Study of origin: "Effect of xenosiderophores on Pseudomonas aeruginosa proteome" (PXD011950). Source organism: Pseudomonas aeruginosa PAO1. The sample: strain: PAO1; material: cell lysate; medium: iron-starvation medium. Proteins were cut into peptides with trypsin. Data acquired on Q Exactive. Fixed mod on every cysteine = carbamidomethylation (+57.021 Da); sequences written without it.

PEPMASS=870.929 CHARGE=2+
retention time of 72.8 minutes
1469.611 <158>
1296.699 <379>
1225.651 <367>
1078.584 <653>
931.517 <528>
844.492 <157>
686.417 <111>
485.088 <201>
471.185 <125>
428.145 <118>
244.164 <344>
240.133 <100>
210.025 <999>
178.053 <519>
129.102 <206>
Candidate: GSDNAAFFSASSVQKPK
Estimated confidence: 90%
Explained intensity: 55%
Protein match: Type VI secretion system contractile sheath large subunit (PA1658, Q9I367)
Protein positions: 351-367
Species: Pseudomonas aeruginosa
Precursor neutral mass: 1739.843 Da
Residues the ladder does not order: G1-A5, A10-S11, S12-K15, P16-K17
Interpreted peaks:
- y1-H2O, 129.102
- y2, 244.164
- y6, 686.417
- y8, 844.492
- y9, 931.517
- y10, 1078.584
- y11, 1225.651
- y12, 1296.699